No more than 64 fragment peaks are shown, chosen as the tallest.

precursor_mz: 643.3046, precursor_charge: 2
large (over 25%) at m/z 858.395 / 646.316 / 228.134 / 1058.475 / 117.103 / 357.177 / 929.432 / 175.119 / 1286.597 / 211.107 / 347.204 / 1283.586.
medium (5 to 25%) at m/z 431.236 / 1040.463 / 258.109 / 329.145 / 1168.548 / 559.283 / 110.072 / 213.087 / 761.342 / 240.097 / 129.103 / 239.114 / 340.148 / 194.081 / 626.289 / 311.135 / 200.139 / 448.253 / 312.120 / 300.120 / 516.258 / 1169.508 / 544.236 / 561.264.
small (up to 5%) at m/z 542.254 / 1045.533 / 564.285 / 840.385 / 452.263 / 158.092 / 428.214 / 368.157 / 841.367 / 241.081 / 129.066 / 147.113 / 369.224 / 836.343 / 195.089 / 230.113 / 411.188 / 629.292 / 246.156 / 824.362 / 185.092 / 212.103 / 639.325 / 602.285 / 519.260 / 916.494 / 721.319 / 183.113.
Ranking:
1) VQEAPDSPDTAR (99%)
Modifications: none
Elemental formula: C52H84N16O22
Calculated monoisotopic mass: 1284.5946 Da
Intensity explained: 68%
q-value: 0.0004
Order not shown by the fragments: V1-Q2, P8-D9
Matched peaks: y1-NH3 at 158.092, y1 at 175.119, int. SP at 185.092, a2 at 200.139, b2-NH3 at 211.107, int. PD at 213.087, b2 at 228.134, int. QE-CO at 230.113, int. QE-H2O at 240.097, y2 at 246.156, int. QE at 258.109, int. PDS at 300.120, int. QEA-H2O at 311.135, int. QEA at 329.145, b3-NH3 at 340.148, y3 at 347.204, b3 at 357.177, b4-NH3 at 411.188, b4 at 428.214, y5-NH3 at 542.254, y5 at 559.283, y6-NH3 at 629.292, y6 at 646.316, y7 at 761.342, y8-H2O at 840.385, y8-NH3 at 841.367, y8 at 858.395, y9 at 929.432, y10 at 1058.475, y11-NH3 at 1169.508

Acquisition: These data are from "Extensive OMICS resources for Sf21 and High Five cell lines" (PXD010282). The study's record names Spodoptera frugiperda and Trichoplusia ni. The sample: strain: Sf21; material: cells; extract: tryptic peptides, high pH reversed-phase prefractionated; method: MaxQuant Andromeda peak list, HCD FTMS. The peptides come from proteins digested with trypsin. Processing: isotope clusters collapsed and converted to charge 1; other peaks left as measured.